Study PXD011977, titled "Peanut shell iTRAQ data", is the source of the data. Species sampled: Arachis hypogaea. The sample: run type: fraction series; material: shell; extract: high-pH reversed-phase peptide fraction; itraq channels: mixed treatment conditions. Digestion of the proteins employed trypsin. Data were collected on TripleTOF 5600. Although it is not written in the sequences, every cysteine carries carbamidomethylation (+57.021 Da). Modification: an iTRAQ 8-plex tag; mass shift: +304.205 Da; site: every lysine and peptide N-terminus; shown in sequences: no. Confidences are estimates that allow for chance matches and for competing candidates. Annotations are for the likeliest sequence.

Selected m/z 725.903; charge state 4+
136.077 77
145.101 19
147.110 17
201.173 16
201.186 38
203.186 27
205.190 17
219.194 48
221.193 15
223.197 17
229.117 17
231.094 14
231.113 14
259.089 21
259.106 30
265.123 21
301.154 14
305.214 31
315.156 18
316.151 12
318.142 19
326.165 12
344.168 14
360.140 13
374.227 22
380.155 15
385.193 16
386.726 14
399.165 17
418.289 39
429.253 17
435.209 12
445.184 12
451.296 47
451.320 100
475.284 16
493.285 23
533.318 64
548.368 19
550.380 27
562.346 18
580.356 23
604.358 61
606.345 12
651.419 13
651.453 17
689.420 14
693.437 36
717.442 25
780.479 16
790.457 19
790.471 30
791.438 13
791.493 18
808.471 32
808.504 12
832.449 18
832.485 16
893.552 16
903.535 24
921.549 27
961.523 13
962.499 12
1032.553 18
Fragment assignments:
| m/z | ion |
|---|---|
| 360.140 | internal TEE |
| 451.320 | y1 |
| 475.284 | b2-18 |
| 493.285 | b2 |
| 550.380 | y2 |
| 651.419 | y3 |
| 689.420 | b4-18 |
| 780.479 | y4 |
| 790.457 | b5-18 |
| 808.471 | b5 |
| 893.552 | y5 |
| 903.535 | b6-18 |
| 921.549 | b6 |
Proposed peptide: STLTTLITEEADISEVIETVK
P(correct): 0.90
Modified residues: only the fixed ones
Calculated monoisotopic mass: 2899.6103 Da
Cleavages seen: 8 of 20
Source protein: W2 domain-containing protein (Ahy_A09g043915, A0A445BJG7)
Location: 258-278
Organism: Arachis hypogaea
Precursor neutral mass: 2899.583 Da
Stretches of unproven order: S1-T2, L3-T5, I7-V16